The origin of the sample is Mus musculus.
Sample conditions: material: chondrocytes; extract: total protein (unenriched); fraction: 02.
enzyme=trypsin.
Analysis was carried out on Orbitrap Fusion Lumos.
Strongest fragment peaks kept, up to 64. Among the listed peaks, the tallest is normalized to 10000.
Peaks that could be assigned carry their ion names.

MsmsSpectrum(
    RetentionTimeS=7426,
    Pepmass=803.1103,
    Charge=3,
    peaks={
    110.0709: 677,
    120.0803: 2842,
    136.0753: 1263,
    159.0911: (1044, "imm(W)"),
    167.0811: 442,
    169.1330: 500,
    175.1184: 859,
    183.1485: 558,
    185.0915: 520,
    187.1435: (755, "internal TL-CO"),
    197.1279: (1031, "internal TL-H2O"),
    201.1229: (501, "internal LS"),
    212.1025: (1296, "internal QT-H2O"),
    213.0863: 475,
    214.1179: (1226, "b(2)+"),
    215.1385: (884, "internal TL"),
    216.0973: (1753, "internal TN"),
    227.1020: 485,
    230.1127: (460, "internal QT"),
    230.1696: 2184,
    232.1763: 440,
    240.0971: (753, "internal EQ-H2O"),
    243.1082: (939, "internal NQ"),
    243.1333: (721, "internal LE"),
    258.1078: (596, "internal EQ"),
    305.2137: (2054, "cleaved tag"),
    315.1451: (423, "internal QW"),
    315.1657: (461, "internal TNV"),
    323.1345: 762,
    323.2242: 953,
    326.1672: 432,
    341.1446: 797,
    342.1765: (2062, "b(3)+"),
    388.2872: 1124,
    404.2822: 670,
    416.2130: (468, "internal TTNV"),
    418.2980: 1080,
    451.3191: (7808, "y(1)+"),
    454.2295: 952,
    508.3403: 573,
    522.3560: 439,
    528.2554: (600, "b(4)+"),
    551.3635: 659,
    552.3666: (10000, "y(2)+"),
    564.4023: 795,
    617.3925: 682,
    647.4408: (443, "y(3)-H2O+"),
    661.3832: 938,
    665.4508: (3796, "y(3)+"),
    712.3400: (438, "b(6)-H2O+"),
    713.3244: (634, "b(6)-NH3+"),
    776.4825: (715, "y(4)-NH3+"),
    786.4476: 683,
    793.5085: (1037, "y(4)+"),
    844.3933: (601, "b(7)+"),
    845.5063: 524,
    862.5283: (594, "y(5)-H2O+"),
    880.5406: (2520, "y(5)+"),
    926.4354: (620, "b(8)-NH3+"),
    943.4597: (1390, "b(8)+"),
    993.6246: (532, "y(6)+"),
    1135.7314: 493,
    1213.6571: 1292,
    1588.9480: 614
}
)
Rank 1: VNQWTTNVLEQTLSQLTK(tmtpro) (near certain, 99%)
PTMs: a TMTpro tag on K18; Mass error: +0.5 ppm; Explained intensity: 66%; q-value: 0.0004; Residues the ladder does not order: V1-N2, T5-N7, L9-T12